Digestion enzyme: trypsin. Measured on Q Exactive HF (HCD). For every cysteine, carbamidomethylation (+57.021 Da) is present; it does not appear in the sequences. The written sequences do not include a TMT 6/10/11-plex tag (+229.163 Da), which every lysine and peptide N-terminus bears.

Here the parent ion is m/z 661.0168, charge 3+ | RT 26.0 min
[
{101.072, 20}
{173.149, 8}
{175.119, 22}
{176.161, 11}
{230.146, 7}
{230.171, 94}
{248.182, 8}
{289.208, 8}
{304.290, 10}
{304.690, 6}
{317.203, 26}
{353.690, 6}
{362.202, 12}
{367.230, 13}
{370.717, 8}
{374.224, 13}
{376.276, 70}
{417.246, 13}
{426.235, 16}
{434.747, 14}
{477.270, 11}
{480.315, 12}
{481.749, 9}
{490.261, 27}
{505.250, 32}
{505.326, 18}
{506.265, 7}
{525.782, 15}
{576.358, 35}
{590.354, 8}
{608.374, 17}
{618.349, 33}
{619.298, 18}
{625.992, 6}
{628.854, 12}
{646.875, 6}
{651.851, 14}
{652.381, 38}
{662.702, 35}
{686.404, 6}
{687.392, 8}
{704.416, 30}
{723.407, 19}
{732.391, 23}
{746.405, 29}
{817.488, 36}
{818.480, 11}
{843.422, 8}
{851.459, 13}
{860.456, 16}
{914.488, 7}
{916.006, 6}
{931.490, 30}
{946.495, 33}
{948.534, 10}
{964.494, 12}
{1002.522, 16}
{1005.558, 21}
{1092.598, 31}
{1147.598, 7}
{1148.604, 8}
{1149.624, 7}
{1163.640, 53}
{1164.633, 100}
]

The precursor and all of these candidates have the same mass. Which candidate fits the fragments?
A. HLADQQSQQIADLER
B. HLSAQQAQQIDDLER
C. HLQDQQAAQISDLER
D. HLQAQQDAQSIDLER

Pick C, HLQDQQAAQISDLER.

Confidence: very strong, 99%
Peak identities: 175.12 [y1+] | 417.25 [y3+] | 732.39 [y6+] | 860.46 [y7+] | 931.49 [y8+] | 1002.52 [y9+] | 367.23 [b1+] | 480.32 [b2+] | 608.37 [b3+] | 304.69 [b3++] | 723.41 [b4+] | 362.20 [b4++] | 851.46 [b5+] | 426.24 [b5++] | 490.26 [b6++] | 525.78 [b7++] | 843.42 [y7-NH3+] | 353.69 [b4-NH3++] | 481.75 [b6-NH3++] | 101.07 [Imm-Q] | 230.17 [cleaved tag]